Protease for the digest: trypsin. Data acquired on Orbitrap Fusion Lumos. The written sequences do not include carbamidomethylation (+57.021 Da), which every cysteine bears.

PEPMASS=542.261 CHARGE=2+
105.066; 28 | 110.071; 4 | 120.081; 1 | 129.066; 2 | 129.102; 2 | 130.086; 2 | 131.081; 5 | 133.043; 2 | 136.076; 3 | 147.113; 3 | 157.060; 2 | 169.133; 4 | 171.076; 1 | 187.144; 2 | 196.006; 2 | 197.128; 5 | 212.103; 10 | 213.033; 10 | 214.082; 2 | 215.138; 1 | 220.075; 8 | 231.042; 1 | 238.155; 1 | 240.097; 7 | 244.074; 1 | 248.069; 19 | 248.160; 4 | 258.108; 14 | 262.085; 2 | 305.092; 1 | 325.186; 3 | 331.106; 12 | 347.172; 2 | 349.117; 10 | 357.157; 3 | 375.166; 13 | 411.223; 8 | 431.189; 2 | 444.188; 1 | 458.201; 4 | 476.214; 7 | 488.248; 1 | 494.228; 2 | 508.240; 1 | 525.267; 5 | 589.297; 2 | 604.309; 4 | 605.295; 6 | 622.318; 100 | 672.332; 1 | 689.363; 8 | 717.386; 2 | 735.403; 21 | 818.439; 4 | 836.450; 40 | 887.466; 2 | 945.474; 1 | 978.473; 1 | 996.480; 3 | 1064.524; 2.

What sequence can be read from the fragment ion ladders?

The 2+ precursor at m/z 542.261 corresponds to a neutral mass of 1082.507 Da.

The y ladder begins at 19.018 (water plus a proton) and is read from the C-terminus:
y1 147.113: +128.095 = K
y2 248.160: +101.047 = T
y3 411.223: +163.063 = Y
y4 525.267: +114.044 = N
y5 622.318: +97.051 = P
y6 735.403: +113.085 = L/I
y7 836.450: +101.047 = T
y8 996.480: +160.030 = C(+57.02)
The gap from the last y ion to the whole peptide (MH+) is 87.03, which corresponds to S

With a proton (1.007) as the starting point, the b ladder from the N-terminus reads:
b2 248.069: +247.062 = a gap that fits C(+57.02) + S (order open)
b3 349.117: +101.048 = T

SCTLPNYTK matches; calculated mass 1082.507 Da. The mass differences alone cannot distinguish L from I.

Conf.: high
Marked peaks:
129.102 y(1)-H2O+
130.086 y(1)-NH3+
133.043 immonium C(cam)
136.076 immonium Y
147.113 y(1)+
187.144 int TL-CO
197.128 int TL-H2O
212.103 int PN
215.138 int TL
220.075 a(2)+
244.074 int CT-H2O
248.069 b(2)+
248.160 y(2)+
262.085 int CT
325.186 int LPN
331.106 b(3)-H2O+
349.117 b(3)+
375.166 int PNY
411.223 y(3)+
444.188 b(4)-H2O+
476.214 int PNYT
488.248 int LPNY
508.240 y(4)-NH3+
525.267 y(4)+
604.309 y(5)-H2O+
605.295 y(5)-NH3+
622.318 y(5)+
717.386 y(6)-H2O+
735.403 y(6)+
818.439 y(7)-H2O+
836.450 y(7)+
978.473 y(8)-H2O+
996.480 y(8)+